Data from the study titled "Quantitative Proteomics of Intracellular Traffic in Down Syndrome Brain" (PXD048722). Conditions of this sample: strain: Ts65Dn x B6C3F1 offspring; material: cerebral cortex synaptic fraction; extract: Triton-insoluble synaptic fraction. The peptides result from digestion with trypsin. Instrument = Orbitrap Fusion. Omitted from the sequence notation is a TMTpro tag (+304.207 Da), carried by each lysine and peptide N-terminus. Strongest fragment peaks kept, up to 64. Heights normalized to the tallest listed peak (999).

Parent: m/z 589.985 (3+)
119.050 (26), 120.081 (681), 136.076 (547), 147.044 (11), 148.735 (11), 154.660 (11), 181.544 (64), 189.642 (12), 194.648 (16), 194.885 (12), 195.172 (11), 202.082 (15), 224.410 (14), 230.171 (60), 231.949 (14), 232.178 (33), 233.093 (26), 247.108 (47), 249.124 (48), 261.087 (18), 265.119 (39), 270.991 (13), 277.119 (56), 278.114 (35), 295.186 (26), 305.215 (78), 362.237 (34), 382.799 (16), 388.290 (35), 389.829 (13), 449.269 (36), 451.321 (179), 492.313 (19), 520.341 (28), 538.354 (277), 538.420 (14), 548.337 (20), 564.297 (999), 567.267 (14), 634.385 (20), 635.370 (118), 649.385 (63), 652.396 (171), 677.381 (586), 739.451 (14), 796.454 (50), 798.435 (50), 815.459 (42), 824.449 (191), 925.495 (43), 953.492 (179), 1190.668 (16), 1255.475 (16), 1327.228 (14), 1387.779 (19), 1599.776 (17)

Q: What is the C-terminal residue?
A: Residue: lysine (K).

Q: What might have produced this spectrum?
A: GSDIFEYNSK
Confidence: secure
Alternatives: none found

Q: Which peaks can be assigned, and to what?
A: 451.321 = y1 +K, 538.354 = y2 +S, 652.396 = y3 +N, 815.459 = y4 +Y, 362.237 = b1 +G, 449.269 = b2 +S, 564.297 = b3 +D, 677.381 = b4 +I, 824.449 = b5 +F, 953.492 = b6 +E, 520.341 = y2-18, 634.385 = y3-18, 635.370 = y3-17, 798.435 = y4-17, 649.385 = a4, 796.454 = a5, 925.495 = a6, 202.082 = int(NS), 249.124 = int(FE-28), 277.119 = int(FE), 278.114 = int(YN), 120.081 = immonium F, 136.076 = immonium Y, 305.215 = cleaved tag

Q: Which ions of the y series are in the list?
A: y1, y2, y3 and y4.